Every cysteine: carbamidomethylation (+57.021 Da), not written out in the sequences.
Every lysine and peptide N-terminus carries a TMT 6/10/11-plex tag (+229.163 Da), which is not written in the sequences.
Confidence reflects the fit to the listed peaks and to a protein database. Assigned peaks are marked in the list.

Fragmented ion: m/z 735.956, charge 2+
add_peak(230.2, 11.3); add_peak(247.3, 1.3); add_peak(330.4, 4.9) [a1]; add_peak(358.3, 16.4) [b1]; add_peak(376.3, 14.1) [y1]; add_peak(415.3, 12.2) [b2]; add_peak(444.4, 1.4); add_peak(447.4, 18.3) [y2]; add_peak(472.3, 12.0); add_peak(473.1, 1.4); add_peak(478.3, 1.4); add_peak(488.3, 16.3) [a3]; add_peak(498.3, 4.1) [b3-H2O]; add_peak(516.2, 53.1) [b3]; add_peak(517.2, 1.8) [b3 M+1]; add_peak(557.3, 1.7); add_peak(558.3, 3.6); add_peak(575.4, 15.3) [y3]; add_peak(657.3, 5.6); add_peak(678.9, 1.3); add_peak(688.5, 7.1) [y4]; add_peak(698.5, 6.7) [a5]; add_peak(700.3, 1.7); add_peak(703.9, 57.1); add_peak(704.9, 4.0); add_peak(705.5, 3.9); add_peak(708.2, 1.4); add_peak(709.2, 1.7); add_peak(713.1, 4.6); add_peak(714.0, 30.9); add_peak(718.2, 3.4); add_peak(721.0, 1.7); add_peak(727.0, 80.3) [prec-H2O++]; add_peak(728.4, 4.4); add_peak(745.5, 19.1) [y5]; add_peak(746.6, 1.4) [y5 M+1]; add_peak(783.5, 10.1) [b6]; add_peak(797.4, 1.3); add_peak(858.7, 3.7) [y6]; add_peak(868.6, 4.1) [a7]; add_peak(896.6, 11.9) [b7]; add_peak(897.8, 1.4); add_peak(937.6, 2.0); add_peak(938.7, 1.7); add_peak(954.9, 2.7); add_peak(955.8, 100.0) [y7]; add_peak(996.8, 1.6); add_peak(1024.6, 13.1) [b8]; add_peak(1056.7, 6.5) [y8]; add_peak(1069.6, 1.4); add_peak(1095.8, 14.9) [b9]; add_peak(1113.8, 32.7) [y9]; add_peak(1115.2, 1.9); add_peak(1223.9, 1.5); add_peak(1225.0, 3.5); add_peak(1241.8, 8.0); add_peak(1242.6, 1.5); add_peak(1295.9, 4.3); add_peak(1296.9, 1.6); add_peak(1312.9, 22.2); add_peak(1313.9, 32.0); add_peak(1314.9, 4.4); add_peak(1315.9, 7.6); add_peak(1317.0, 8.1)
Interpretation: QGTPLGLQAK
Conf.: confident
Bond coverage: 9 of 9; Order not fixed by the main ion series: none

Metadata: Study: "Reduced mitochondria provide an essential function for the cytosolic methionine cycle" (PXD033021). Species sampled: Paratrimastix pyriformis. Recorded for this sample: material: cells; tmt channels: differential centrifugation subcellular fractions (LOPIT). Enzyme used for proteolysis: trypsin. Mass spectrometer Orbitrap Fusion, fragmentation CID. Fragment tolerance: 0.5 m/z.